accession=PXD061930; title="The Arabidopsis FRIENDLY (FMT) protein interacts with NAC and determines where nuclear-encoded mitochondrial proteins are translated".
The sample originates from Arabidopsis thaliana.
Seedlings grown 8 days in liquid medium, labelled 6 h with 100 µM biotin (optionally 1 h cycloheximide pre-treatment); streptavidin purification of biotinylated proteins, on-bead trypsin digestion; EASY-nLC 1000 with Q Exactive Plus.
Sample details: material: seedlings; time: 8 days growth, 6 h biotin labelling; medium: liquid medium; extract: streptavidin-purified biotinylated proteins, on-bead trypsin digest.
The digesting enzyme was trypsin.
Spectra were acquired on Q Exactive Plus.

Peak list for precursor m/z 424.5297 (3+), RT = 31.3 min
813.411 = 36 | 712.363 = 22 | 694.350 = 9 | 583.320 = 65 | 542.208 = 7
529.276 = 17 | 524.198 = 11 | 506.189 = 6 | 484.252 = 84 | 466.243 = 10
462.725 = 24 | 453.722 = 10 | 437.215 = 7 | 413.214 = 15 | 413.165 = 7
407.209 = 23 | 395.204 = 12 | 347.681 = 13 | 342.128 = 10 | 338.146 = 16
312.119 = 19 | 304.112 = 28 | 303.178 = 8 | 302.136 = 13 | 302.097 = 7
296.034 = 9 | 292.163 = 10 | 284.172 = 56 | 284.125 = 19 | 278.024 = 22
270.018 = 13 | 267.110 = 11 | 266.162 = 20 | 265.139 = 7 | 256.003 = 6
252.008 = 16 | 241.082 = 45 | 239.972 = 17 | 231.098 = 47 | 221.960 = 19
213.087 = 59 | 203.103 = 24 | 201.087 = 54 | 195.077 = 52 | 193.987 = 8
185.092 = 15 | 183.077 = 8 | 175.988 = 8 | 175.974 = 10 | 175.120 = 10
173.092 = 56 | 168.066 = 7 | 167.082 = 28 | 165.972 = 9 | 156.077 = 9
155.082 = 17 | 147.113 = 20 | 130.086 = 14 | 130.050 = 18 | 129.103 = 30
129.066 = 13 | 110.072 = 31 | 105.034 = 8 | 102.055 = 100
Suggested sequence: EEAETEVAEHK
Confidence: confident
Other candidates: n/a
Molecular formula: C52H82N14O23; Precursor mass error: -0.4 ppm; Intensity explained: 62%; Bonds covered: 7 of 10; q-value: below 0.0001; Measured neutral mass: 1270.567 Da; Residues whose order the peaks leave open: E1-E4
Interpreted peaks: 147.113 [y(1)]; 284.172 [y(2)]; 413.214 [y(3)]; 484.252 [y(4)]; 583.320 [y(5)]; 292.163 [y(5)^2+]; 712.363 [y(6)]; 813.411 [y(7)]; 407.209 [y(7)^2+]; 129.103 [y(1)-18]; 130.086 [y(1)-17]; 266.162 [y(2)-18]; 395.204 [y(3)-18]; 466.243 [y(4)-18]; 694.350 [y(6)-18]; 347.681 [y(6)-18^2+]; 462.725 [y(8)-18^2+]; 241.082 [b(2)-18]; 312.119 [b(3)-18]; 542.208 [b(5)-18]; 102.055 [a(1)]; 231.098 [a(2)]; 302.136 [a(3)]; 173.092 [int. EA-28]; 183.077 [int. EA-18]; 201.087 [int. EA]; 267.110 [int. EH]; 338.146 [int. AEH]; 437.215 [int. VAEH]; 110.072 [Imm-H]